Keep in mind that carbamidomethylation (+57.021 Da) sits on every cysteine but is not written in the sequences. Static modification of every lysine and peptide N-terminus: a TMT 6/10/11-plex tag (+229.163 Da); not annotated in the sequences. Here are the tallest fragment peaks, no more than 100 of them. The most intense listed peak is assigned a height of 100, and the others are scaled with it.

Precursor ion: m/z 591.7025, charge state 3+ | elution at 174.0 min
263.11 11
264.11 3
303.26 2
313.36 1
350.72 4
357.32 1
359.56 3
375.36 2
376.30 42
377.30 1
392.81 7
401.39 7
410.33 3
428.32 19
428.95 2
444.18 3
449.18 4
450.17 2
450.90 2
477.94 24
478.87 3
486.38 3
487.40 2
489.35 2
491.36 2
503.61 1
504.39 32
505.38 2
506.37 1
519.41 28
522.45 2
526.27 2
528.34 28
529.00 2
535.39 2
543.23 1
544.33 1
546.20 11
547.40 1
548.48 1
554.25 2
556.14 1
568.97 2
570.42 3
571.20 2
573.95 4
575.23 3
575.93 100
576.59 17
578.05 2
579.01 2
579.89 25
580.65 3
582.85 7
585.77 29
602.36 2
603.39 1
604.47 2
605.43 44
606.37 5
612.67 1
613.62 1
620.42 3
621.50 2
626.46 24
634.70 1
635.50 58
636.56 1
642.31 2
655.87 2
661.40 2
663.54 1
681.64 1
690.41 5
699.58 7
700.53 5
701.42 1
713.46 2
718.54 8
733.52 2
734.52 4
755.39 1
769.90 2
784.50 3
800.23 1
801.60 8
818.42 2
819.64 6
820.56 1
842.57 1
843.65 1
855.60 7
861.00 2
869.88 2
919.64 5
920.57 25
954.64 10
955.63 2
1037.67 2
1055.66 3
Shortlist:
1. EAGLLAAVTLTQK	99%
Modifications: only the fixed ones | Monoisotopic mass: 1772.0813 Da | Bond coverage: 8 of 12 | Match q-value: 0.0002 | Protein: WD repeat-containing protein 81 (WDR81, Q562E7) | Protein's organism: Homo sapiens | Precursor neutral mass: 1772.086 Da | Stretches of unproven order: E1-L5
Annotation: 575.93 (b10-H2O++); 635.50 (b11++); 605.43 (y3); 376.30 (y1); 504.39 (y2); 585.77 (p-H2O+++); 528.34 (b9++); 519.41 (b9-H2O++); 477.94 (b8++); 626.46 (b11-H2O++); 428.32 (b7++); 954.64 (b8); 718.54 (y4); 801.60 (y5-H2O); 392.81 (b6++); 855.60 (b7); 819.64 (y5); 606.37 (y3 isotope); 410.33 (y5++); 1055.66 (b9); 784.50 (b6); 303.26 (y3++); 505.38 (y2 isotope); 1037.67 (b9-H2O); 713.46 (b5); 955.63 (b8 isotope); 377.30 (y1 isotope); 820.56 (y5 isotope)

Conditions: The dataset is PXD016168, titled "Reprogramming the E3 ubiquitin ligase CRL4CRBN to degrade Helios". The biological source of the sample is Homo sapiens. Conditions of this sample: run type: fraction series; strain: Jurkat; material: cells; health: T-cell acute lymphoblastic leukemia cell line; time: 4 hours; tmt channels: vehicle (DMSO) x3, ALV1 1 µM, ALV2 1 µM; fraction: 15. The protein sample was treated with trypsin for digestion. Instrument: Orbitrap Fusion Lumos (fragmentation by CID). Expect fragment mass errors of up to 0.5 m/z.